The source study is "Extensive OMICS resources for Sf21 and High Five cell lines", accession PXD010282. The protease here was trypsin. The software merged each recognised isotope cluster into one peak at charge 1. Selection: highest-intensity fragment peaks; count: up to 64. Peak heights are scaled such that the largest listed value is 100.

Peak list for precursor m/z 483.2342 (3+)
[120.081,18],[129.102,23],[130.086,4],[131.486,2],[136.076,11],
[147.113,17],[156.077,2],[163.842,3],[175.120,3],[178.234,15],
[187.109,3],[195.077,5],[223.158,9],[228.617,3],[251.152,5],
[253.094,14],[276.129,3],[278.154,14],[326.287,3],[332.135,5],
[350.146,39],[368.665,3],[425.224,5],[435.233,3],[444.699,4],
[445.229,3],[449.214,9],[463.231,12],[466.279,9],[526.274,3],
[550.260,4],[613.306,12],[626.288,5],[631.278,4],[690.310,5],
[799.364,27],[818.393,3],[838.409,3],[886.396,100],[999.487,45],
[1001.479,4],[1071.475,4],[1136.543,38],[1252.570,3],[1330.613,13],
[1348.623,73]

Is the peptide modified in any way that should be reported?
No.

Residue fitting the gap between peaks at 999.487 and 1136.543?
Measured gap 137.056 versus residue mass 137.059: a match to histidine (H).

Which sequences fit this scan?
VPDHISGESTFMK, 99%

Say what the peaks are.
y8	886.40
y12	1348.62
y9	999.49
internal PDH	350.15
y10	1136.54
y7	799.36
y1-H2O	129.10
Imm-F	120.08
y1	147.11
y2	278.15
internal DH	253.09
y12-H2O	1330.61
y5	613.31
internal PDHI	463.23
internal HI-CO	223.16
b4	449.21
y3	425.22
y11^2	626.29
internal HI	251.15
y1-NH3	130.09
internal PDHIS	550.26
y4	526.27